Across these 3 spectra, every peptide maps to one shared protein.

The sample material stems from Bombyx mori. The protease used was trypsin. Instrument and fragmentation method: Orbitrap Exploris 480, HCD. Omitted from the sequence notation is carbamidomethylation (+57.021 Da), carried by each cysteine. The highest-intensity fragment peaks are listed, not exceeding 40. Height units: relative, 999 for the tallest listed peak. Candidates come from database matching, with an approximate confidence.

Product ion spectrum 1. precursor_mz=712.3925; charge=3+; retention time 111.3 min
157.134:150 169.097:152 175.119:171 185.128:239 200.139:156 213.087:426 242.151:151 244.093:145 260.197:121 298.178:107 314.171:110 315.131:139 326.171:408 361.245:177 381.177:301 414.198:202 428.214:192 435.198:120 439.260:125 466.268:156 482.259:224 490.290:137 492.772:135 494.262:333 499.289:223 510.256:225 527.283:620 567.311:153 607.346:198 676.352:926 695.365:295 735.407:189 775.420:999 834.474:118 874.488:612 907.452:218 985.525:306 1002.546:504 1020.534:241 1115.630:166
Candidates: {"LAENVPAPDIIQVVGEETLK": "99%"}
Labelled peaks:
157.134 150 a2
169.097 152 int(PA)
175.119 171 ?
185.128 239 b2
200.139 156 ?
213.087 426 int(PD)
242.151 151 int(IQ)
244.093 145 int(EN)
260.197 121 y2
298.178 107 ?
314.171 110 b3
315.131 139 int(AEN)
326.171 408 int(PDI)
361.245 177 y3
381.177 301 int(PAPD)
414.198 202 int(AENV)
428.214 192 b4
435.198 120 ?
439.260 125 ?
466.268 156 ?
482.259 224 ?
490.290 137 y4
492.772 135 y9-H2O^2
494.262 333 int(PAPDI)
499.289 223 a5
510.256 225 b5-NH3
527.283 620 b5
567.311 153 int(PDIIQ)
607.346 198 int(PAPDII)
676.352 926 y6
695.365 295 ?
735.407 189 ?
775.420 999 y7
834.474 118 ?
874.488 612 y8
907.452 218 b9
985.525 306 y9-NH3
1002.546 504 y9
1020.534 241 b10
1115.630 166 y10

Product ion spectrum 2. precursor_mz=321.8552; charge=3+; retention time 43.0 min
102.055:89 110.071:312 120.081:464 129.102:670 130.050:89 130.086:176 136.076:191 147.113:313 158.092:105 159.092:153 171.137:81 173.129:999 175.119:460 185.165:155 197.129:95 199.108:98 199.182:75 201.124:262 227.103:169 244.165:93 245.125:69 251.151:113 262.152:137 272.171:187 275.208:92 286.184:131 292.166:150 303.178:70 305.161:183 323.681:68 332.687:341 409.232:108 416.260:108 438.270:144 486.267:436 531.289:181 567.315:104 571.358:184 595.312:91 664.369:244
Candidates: {"SLVPEYKK": "99%"}
Labelled peaks:
102.055 89 E immonium
110.071 312 ?
120.081 464 ?
129.102 670 y1-H2O
130.050 89 ?
130.086 176 y1-NH3
136.076 191 Y immonium
147.113 313 y1
158.092 105 ?
159.092 153 ?
171.137 81 ?
173.129 999 a2
175.119 460 ?
185.165 155 ?
197.129 95 ?
199.108 98 ?
199.182 75 ?
201.124 262 b2
227.103 169 ?
244.165 93 ?
245.125 69 ?
251.151 113 ?
262.152 137 ?
272.171 187 ?
275.208 92 y2
286.184 131 ?
292.166 150 ?
303.178 70 ?
305.161 183 ?
323.681 68 y5-H2O^2
332.687 341 y5^2
409.232 108 ?
416.260 108 ?
438.270 144 y3
486.267 436 ?
531.289 181 ?
567.315 104 y4
571.358 184 ?
595.312 91 ?
664.369 244 y5

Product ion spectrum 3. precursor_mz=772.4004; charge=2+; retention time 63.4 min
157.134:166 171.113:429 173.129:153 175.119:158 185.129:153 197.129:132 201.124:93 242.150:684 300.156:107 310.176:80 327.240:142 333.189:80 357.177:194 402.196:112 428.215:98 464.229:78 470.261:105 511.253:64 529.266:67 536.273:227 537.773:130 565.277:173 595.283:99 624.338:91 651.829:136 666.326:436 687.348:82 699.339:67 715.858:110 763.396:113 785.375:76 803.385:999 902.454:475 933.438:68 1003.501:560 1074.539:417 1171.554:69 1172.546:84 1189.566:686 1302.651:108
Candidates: {"LGALDATVHTTMASR": "99%"}
Labelled peaks:
157.134 166 int(AL-CO)
171.113 429 b2
173.129 153 int(TV-CO)
175.119 158 y1
185.129 153 int(AL)
197.129 132 ?
201.124 93 int(TV)
242.150 684 b3
300.156 107 int(ALD)
310.176 80 ?
327.240 142 ?
333.189 80 y3
357.177 194 int(GALD)
402.196 112 y7^2
428.215 98 ?
464.229 78 y4
470.261 105 b5
511.253 64 ?
529.266 67 ?
536.273 227 ?
537.773 130 y10^2
565.277 173 y5
595.283 99 y11^2
624.338 91 b7-H2O
651.829 136 y12^2
666.326 436 y6
687.348 82 y13^2
699.339 67 ?
715.858 110 y14^2
763.396 113 prec-H2O^2
785.375 76 y7-H2O
803.385 999 y7
902.454 475 y8
933.438 68 ?
1003.501 560 y9
1074.539 417 y10
1171.554 69 y11-H2O
1172.546 84 y11-NH3
1189.566 686 y11
1302.651 108 y12

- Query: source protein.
  protein disulfide-isomerase (A0A8R1WL22).

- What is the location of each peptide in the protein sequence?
  SLVPEYKK (59-66), LGALDATVHTTMASR (201-215), LAENVPAPDIIQVVGEETLK (257-276).

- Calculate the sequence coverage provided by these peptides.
  They cover 43 of 424 residues (10%).